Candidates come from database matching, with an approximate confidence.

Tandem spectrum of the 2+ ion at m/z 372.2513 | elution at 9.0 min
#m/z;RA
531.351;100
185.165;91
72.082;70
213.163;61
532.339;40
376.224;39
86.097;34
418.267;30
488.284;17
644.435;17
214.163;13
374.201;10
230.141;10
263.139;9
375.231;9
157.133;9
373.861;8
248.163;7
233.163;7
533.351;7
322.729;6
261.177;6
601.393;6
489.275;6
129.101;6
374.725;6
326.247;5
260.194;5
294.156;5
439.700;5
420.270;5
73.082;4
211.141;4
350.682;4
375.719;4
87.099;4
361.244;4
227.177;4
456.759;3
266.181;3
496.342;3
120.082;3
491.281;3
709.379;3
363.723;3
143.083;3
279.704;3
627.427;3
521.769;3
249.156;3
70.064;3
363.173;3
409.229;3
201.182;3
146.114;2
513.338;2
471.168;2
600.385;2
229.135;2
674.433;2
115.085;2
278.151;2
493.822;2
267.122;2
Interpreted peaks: 72.082 is immonium V | 86.097 is immonium L/I | 87.099 is immonium L/I+i | 129.101 is y1-H2O | 185.165 is a2 | 213.163 is b2 | 227.177 is internal-LL | 248.163 is y2 | 266.181 is y5(2+) | 326.247 is b3 | 361.244 is y3 | 418.267 is y4 | 496.342 is b5 | 513.338 is y5-H2O | 531.351 is y5 | 644.435 is y6
Peptide: VLLGITK
Match probability: 0.95
Modifications: none
Formula: C35H66N8O9
Mass error: -9.7 ppm
Cleavages seen: 5 of 6
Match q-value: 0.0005
Protein's organism: Pseudomonas putida
Measured neutral mass: 742.488 Da
Order not shown by the fragments: T6-K7

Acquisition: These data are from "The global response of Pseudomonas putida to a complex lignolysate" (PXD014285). Sample origin: Pseudomonas putida KT2440. Sample conditions: strain: KT2440; material: cell pellet; time: 10 hours. The protease here was trypsin. Acquisition instrument: 6550 iFunnel Q-TOF LC/MS.